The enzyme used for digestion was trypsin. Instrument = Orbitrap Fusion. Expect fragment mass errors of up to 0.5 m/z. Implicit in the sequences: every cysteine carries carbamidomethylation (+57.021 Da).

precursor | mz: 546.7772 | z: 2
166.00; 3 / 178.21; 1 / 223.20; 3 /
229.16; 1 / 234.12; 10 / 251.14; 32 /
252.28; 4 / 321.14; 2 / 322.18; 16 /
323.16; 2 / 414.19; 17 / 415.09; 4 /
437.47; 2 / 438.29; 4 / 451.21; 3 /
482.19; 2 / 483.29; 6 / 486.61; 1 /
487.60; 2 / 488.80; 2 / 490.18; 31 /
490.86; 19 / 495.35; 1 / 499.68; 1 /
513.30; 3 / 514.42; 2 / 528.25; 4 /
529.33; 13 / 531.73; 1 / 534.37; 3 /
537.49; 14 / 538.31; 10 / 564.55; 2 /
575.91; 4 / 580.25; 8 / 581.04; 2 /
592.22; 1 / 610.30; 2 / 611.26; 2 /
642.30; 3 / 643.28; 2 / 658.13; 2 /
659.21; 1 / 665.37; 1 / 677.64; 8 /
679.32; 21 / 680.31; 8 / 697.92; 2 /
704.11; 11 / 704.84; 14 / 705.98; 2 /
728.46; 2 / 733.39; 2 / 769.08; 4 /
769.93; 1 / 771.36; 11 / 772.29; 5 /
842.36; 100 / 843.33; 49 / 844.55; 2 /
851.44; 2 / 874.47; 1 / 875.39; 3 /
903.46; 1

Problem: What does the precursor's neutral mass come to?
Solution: By the relation M = (m/z − 1.00728) × 2, M is 1091.540 Da.

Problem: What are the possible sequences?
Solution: IHYVEEFR
How sure: very strong
Competing matches: none close

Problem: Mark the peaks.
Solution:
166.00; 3 ? / 178.21; 1 ? / 223.20; 3 a2 /
229.16; 1 ? / 234.12; 10 b2-17 / 251.14; 32 b2 /
252.28; 4 ? / 321.14; 2 ? / 322.18; 16 y2 /
323.16; 2 ? / 414.19; 17 b3 / 415.09; 4 b3+i /
437.47; 2 ? / 438.29; 4 ? / 451.21; 3 y3 /
482.19; 2 ? / 483.29; 6 ? / 486.61; 1 ? /
487.60; 2 ? / 488.80; 2 ? / 490.18; 31 y7(2+) /
490.86; 19 ? / 495.35; 1 ? / 499.68; 1 ? /
513.30; 3 b4 / 514.42; 2 ? / 528.25; 4 ? /
529.33; 13 ? / 531.73; 1 ? / 534.37; 3 ? /
537.49; 14 ? / 538.31; 10 ? / 564.55; 2 ? /
575.91; 4 ? / 580.25; 8 y4 / 581.04; 2 ? /
592.22; 1 ? / 610.30; 2 ? / 611.26; 2 ? /
642.30; 3 b5 / 643.28; 2 ? / 658.13; 2 ? /
659.21; 1 ? / 665.37; 1 ? / 677.64; 8 ? /
679.32; 21 y5 / 680.31; 8 y5+i / 697.92; 2 ? /
704.11; 11 ? / 704.84; 14 ? / 705.98; 2 ? /
728.46; 2 ? / 733.39; 2 ? / 769.08; 4 ? /
769.93; 1 ? / 771.36; 11 b6 / 772.29; 5 b6+i /
842.36; 100 y6 / 843.33; 49 y6+i / 844.55; 2 ? /
851.44; 2 ? / 874.47; 1 ? / 875.39; 3 ? /
903.46; 1 ?

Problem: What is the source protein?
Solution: Bet v I/Major latex protein domain-containing protein (KP509_04G036200, A0A8T2UYD8), residues 56 to 63.